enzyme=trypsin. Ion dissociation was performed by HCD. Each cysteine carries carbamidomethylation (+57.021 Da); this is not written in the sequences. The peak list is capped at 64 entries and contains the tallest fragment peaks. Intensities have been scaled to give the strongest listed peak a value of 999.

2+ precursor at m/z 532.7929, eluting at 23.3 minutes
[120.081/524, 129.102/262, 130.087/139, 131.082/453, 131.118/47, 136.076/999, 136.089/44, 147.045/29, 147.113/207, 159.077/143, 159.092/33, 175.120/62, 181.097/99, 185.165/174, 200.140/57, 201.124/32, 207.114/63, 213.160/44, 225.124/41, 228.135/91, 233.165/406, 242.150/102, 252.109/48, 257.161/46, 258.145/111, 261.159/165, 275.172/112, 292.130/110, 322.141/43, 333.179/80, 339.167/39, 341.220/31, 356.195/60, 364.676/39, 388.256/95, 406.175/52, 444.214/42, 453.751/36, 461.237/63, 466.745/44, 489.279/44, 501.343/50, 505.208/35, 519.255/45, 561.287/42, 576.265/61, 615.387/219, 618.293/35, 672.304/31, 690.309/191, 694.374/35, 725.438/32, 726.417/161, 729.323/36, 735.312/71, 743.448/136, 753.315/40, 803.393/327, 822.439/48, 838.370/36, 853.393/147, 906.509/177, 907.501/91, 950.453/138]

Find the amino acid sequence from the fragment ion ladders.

At charge 2+, a precursor m/z of 532.7929 gives a neutral mass of 1063.571 Da.

y series, read from the C-terminus, beginning at water plus a proton (19.018):
y1 147.113: +128.095 = K
y2 275.172: +128.059 = Q
y3 388.256: +113.084 = L/I
y4 501.343: +113.087 = L/I
y5 615.387: +114.044 = N
y6 743.448: +128.061 = Q
y7 906.509: +163.061 = Y
Remainder from the last y ion to MH+: 158.07 = a gap that may be A + S, or G + T (this step gives no order)

With a proton (1.007) as the starting point, the b ladder from the N-terminus reads:
b2 159.077: +158.070 = a gap that may be A + S, or G + T (this step gives no order)
b3 322.141: +163.064 = Y

What the steps support is [158.070]YQNLLQK; they leave the rest open. Each L may be isoleucine.

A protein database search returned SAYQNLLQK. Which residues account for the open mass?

SA weighs 158.069, for the gap of 158.070.
Whole peptide: calculated 1063.566 Da, measured 1063.571.

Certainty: 99%
Annotated peaks: 129.102 = y1-H2O; 130.087 = y1-NH3; 131.082 = a2; 136.076 = Y immonium; 147.113 = y1; 159.077 = b2; 200.140 = NL-CO internal; 228.135 = NL internal; 242.150 = LQ internal; 257.161 = y2-H2O; 258.145 = y2-NH3; 275.172 = y2; 292.130 = YQ internal; 322.141 = b3; 341.220 = NLL internal; 356.195 = QNL internal; 388.256 = y3; 406.175 = YQN internal; 453.751 = y7^2; 489.279 = y8^2; 501.343 = y4; 519.255 = YQNL internal; 615.387 = y5; 726.417 = y6-NH3; 743.448 = y6; 906.509 = y7